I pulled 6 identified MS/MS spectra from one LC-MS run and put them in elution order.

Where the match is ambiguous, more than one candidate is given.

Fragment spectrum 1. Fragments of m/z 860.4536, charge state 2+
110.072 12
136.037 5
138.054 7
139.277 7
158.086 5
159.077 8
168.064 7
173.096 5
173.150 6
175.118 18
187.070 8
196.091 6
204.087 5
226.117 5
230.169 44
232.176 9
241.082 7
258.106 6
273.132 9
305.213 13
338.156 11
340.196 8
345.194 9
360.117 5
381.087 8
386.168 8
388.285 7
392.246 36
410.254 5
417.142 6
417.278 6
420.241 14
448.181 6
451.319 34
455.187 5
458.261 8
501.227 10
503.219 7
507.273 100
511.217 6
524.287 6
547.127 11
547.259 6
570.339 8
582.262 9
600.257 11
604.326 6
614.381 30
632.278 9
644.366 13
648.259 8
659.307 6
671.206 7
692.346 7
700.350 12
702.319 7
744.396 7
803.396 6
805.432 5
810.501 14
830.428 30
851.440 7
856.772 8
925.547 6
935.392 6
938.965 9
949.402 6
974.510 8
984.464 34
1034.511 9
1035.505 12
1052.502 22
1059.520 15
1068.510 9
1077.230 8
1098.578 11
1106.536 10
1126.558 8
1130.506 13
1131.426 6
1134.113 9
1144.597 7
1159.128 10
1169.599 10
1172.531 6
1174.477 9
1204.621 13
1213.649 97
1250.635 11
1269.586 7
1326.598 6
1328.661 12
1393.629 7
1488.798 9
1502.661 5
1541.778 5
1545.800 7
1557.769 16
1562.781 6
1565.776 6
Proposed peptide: (tmtpro)-SDPGTSGEAYK(tmtpro) (very high)
Identified fragments:
258.11 → GEA internal
305.21 → whole tag
392.25 → b(1)
451.32 → y(1)
507.27 → b(2)
604.33 → b(3)
614.38 → y(2)
744.40 → b(5)-H2O
851.44 → p-H2O²⁺
1035.51 → b(8)
1098.58 → y(8)-H2O
1106.54 → b(9)
1213.65 → y(9)
1269.59 → b(10)
1328.66 → y(10)

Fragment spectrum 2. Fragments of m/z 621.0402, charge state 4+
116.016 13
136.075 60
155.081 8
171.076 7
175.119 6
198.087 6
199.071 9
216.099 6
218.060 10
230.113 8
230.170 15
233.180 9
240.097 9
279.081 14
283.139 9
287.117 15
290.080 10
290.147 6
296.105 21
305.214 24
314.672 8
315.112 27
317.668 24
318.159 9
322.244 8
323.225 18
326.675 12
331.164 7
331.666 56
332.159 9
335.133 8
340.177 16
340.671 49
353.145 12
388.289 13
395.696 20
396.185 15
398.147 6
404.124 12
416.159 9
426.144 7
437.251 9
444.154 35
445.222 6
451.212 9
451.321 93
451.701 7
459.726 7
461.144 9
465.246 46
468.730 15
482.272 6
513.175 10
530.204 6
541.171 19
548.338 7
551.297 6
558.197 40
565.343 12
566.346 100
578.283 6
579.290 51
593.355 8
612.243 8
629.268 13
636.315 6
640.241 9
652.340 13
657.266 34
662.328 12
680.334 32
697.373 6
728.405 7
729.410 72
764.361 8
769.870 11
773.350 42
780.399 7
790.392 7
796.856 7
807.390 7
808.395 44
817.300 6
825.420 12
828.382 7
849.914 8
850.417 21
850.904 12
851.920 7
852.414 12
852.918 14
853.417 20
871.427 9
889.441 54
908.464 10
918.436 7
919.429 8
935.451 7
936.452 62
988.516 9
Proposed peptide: (tmtpro)-C(cam)NTQQPGC(cam)ENVC(cam)YDK(tmtpro) (very high)
Identified fragments:
136.08 → immonium Y
155.08 → PG internal
198.09 → NT-H2O internal
216.10 → NT internal
218.06 → GC(cam) internal
230.11 → TQ internal
283.14 → QPG internal
290.08 → C(cam)E internal
305.21 → whole tag
315.11 → PGC(cam) internal
404.12 → C(cam)EN internal
437.25 → a(1)
444.15 → PGC(cam)E internal
445.22 → y(4)²⁺
451.21 → y(12)⁴⁺
451.32 → y(1)
461.14 → GC(cam)EN internal
465.25 → b(1)
548.34 → y(2)-H2O
551.30 → a(2)
558.20 → PGC(cam)EN internal
566.35 → y(2)
579.29 → b(2)
652.34 → a(3)
657.27 → PGC(cam)ENV internal
662.33 → b(3)-H2O
680.33 → b(3)
729.41 → y(3)
773.35 → y(10)²⁺
780.40 → a(4)
790.39 → b(4)-H2O
808.40 → b(4)
828.38 → y(11)-H2O²⁺
871.43 → y(4)-H2O
889.44 → y(4)
918.44 → b(5)-H2O
919.43 → b(5)-NH3
936.45 → b(5)
988.52 → y(5)

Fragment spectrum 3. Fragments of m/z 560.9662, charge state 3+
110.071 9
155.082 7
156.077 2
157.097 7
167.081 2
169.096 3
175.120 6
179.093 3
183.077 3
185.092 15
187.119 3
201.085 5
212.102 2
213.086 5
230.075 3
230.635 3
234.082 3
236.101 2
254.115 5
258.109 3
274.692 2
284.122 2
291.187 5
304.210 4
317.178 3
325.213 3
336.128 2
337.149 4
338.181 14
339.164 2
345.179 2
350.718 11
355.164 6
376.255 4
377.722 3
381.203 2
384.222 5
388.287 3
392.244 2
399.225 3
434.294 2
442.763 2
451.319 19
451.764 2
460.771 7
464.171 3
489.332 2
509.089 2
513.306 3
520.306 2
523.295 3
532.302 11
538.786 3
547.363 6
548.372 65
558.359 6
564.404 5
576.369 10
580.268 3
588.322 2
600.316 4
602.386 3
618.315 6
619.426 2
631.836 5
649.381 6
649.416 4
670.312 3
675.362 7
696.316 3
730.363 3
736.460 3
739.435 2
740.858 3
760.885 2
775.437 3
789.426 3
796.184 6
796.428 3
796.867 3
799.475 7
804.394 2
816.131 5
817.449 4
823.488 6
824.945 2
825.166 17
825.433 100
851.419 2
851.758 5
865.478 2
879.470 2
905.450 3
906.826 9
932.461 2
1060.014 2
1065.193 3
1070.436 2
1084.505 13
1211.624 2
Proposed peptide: (tmtpro)-ALSAETESHIYR (very high)
Identified fragments:
110.07 → immonium H
175.12 → y(1)
338.18 → y(2)
376.26 → b(1)
489.33 → b(2)
548.37 → a(3)
558.36 → b(3)-H2O
576.37 → b(3)
588.32 → y(4)
675.36 → y(5)
804.39 → y(6)
905.45 → y(7)

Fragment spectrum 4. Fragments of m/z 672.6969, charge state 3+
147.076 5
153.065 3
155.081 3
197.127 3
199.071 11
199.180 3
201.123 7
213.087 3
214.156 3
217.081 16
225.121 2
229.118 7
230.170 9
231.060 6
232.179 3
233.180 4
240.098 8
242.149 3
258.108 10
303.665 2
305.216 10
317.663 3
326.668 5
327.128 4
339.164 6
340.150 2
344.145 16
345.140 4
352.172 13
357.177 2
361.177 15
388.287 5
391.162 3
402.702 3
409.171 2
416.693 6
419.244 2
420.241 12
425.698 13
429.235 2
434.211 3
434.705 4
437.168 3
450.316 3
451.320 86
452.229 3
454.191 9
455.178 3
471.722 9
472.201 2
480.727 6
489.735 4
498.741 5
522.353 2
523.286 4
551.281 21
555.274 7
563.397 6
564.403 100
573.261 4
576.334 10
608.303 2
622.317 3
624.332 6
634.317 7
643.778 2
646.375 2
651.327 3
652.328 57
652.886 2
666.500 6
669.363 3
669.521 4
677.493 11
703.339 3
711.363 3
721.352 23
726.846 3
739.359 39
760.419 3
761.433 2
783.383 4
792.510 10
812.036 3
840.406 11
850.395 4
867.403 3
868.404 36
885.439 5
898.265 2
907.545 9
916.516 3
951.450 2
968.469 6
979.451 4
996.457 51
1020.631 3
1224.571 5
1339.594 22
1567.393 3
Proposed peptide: (tmtpro)-DMTSEQLDDILK(tmtpro) (very high)
Identified fragments:
199.07 → SE-H2O internal
201.12 → LD-CO internal
214.16 → QL-CO internal
217.08 → SE internal
229.12 → LD internal
231.06 → DD internal
240.10 → EQ-H2O internal
242.15 → QL internal
258.11 → EQ internal
305.22 → whole tag
327.13 → SEQ-H2O internal
344.15 → LDD internal
345.14 → SEQ internal
357.18 → QLD internal
420.24 → b(1)
451.32 → y(1)
472.20 → QLDD internal
523.29 → a(2)
551.28 → b(2)
564.40 → y(2)
624.33 → a(3)
634.32 → b(3)-H2O
652.33 → b(3)
677.49 → y(3)
711.36 → a(4)
721.35 → b(4)-H2O
739.36 → b(4)
792.51 → y(4)
840.41 → a(5)
850.40 → b(5)-H2O
868.40 → b(5)
907.55 → y(5)
968.47 → a(6)
996.46 → b(6)
1020.63 → y(6)
1224.57 → b(8)
1339.59 → b(9)

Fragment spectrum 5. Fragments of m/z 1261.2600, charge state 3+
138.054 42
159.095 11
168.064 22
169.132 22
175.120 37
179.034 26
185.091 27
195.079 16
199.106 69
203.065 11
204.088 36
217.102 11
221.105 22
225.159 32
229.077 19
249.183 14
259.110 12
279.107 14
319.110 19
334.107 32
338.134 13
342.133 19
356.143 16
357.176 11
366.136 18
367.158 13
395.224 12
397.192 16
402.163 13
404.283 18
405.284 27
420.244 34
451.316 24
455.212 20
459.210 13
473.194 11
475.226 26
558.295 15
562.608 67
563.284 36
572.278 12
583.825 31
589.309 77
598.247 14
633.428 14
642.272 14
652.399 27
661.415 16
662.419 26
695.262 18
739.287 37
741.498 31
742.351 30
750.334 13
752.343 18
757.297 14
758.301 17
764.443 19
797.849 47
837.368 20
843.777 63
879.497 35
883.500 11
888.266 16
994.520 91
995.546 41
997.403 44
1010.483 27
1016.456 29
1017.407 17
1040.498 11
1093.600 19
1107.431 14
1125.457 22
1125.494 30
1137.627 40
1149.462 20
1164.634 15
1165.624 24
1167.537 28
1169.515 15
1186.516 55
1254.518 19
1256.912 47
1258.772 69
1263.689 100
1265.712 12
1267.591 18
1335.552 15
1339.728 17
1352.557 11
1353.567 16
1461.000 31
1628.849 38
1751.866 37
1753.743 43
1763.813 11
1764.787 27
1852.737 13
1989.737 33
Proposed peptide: (tmtpro)-VSGISMDVAVPEETGQDPALEVEQC(cam)SC(cam)PPGYR (high)
Identified fragments:
175.12 → y(1)
334.11 → SMD internal
338.13 → PEE-H2O internal
356.14 → PEE internal
357.18 → VEQ internal
402.16 → TGQD internal
404.28 → b(1)
455.21 → VPEE internal
475.23 → y(4)-NH3
572.28 → y(5)-NH3
589.31 → y(5)
633.43 → a(4)
642.27 → PEETGQ internal
661.42 → b(4)
797.85 → y(13)²⁺
879.50 → b(6)
994.52 → b(7)
1093.60 → b(8)
1107.43 → y(9)-NH3
1164.63 → b(9)
1263.69 → b(10)
1335.55 → y(11)-NH3
1352.56 → y(11)
1353.57 → y(11) 13C

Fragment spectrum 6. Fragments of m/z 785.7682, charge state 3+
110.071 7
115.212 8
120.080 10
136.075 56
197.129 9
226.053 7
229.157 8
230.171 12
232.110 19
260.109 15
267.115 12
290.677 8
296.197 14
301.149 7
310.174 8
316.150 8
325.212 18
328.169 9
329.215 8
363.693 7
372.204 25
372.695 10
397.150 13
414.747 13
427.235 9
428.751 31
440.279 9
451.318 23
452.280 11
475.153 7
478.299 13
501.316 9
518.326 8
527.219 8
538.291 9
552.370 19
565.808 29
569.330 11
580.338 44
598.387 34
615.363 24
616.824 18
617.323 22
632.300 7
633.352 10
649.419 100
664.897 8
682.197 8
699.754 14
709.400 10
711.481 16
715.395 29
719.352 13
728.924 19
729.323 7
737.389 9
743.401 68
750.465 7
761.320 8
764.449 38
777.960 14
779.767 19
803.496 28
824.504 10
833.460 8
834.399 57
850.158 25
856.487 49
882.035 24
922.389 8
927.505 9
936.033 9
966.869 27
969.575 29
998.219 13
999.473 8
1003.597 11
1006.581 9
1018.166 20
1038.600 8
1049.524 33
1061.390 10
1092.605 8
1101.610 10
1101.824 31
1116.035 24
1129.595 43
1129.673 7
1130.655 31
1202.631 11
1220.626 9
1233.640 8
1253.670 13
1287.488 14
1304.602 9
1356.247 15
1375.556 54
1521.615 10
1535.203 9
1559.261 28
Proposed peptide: (tmtpro)-FQYLLC(cam)VLSYDPTK(tmtpro) (very high)
Identified fragments:
120.08 → immonium F
136.08 → immonium Y
325.21 → y(3)²⁺
451.32 → y(1)
452.28 → b(1)
552.37 → y(2)
580.34 → b(2)
649.42 → y(3)
743.40 → b(3)
764.45 → y(4)
779.77 → p-H2O³⁺
856.49 → b(4)
927.51 → y(5)
969.58 → b(5)
1101.61 → a(6)
1129.60 → b(6)

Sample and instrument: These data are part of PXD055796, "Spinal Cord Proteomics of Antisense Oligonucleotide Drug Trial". The biological source of the sample is Homo sapiens. Post-mortem spinal cord tissue from C9orf72 ALS patients treated with the antisense oligonucleotide BIIB078, untreated C9orf72 ALS cases and controls was profiled by global proteomics to assess target engagement and proteome changes. Samples were TMT-multiplexed in two batches, each fractionated offline by high-pH reversed-phase chromatography. Sample details: run type: fraction series; material: spinal cord tissue; extract: high-pH reversed-phase peptide fraction; fraction: 56. Proteolysis: trypsin. Acquired on Orbitrap Astral with HCD.